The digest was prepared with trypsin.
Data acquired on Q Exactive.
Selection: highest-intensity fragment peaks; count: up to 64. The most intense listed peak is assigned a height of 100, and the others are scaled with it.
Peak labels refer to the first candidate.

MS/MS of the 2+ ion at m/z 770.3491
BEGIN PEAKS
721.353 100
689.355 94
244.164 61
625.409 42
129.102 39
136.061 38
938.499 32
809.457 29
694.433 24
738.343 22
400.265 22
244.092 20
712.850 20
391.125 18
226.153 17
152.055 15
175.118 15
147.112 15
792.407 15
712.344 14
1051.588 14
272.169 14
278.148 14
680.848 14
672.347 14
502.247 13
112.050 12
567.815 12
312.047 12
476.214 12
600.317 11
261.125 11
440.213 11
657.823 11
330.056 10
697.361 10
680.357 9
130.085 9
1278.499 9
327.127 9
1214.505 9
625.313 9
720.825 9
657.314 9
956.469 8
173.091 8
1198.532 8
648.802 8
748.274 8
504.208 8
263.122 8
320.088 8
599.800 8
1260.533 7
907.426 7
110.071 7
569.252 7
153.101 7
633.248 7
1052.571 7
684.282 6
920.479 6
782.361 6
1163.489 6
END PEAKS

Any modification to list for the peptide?
Affirmative: oxidation on M4 and phosphorylation on S8.

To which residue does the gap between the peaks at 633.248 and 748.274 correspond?
Observed difference: 115.026. Matching residue: aspartate (D). Residue mass: 115.027.

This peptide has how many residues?
Length: 13 residues.

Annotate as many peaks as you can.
[(129.102, "y1-H2O"), (130.085, "y1-NH3"), (147.112, "y1"), (226.153, "y2-H2O"), (244.092, "b3"), (244.164, "y2"), (261.125, "internal M(ox)L"), (320.088, "internal GDM(ox)"), (327.127, "b4-CH4SO"), (391.125, "b4"), (400.265, "y3"), (440.213, "b5-CH4SO"), (476.214, "a5"), (504.208, "b5"), (569.252, "b6-CH4SO"), (625.409, "y5"), (633.248, "b6"), (648.802, "y10++"), (684.282, "b7-CH4SO"), (694.433, "y6-H3PO4"), (721.353, "p-H3PO4++"), (738.343, "p-CH4SO++"), (748.274, "b7"), (792.407, "y6"), (809.457, "y7-H3PO4"), (907.426, "y7"), (938.499, "y8-H3PO4"), (1051.588, "y9-H3PO4"), (1198.532, "b11-H3PO4"), (1278.499, "b11-H2O")]

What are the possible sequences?
AGDM(ox)LEDS(ph)PKRPK - 0.99

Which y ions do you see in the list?
y1, y2, y3, y5, y6, y7 and y10.